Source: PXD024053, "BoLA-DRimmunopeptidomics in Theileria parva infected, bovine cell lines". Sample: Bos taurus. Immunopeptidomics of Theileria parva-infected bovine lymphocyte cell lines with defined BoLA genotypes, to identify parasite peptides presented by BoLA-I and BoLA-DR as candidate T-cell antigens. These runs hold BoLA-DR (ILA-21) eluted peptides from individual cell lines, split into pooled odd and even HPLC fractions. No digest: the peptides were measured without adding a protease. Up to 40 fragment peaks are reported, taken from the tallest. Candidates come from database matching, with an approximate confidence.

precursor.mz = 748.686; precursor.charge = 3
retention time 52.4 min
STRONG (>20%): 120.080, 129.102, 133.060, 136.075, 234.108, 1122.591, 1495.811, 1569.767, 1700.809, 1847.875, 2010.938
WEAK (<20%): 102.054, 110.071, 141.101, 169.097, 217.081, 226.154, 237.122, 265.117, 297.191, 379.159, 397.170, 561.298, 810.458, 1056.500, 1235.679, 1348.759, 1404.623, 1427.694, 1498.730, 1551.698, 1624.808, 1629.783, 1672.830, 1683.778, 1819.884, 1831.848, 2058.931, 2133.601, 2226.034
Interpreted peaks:
| m/z | ion |
|---|---|
| 133.060 | y1+ +N |
| 234.108 | y2+ +T |
| 397.170 | y3+ +Y |
| 169.097 | b2+ +AP |
| 297.191 | b3+ +K |
| 1427.694 | b13+ |
| 1498.730 | b14+ +A |
| 1569.767 | b15+ +A |
| 1700.809 | b16+ +M |
| 1847.875 | b17+ +F |
| 2010.938 | b18+ +Y |
| 1056.500 | b19++ +T |
| 217.081 | y2-NH3+ |
| 379.159 | y3-H2O+ |
| 2058.931 | y18-NH3+ |
| 1683.778 | b16-NH3+ |
| 141.101 | a2+ |
| 1819.884 | a17+ |
| 226.154 | internal PK |
| 237.122 | internal YT-CO |
| 265.117 | internal YT |
| 102.054 | imm. E |
| 120.080 | imm. F |
| 136.075 | imm. Y |
ID: APKPGPYVKEMNDAAMFYTN
P(correct): 99%
Modifications: none
Chemical formula: C101H150N24O30S2
Monoisotopic mass: 2243.0391 Da
Intensity explained: 74%
Bond coverage: 9 of 19
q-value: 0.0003
Source protein: Adenylyl cyclase-associated protein 1 (CAP1, Q3SYV4)
Residues: 147-166
Taxon: Bos taurus
Neutral mass: 2243.036 Da
Order not fixed by the main ion series: A1-P2, P4-D13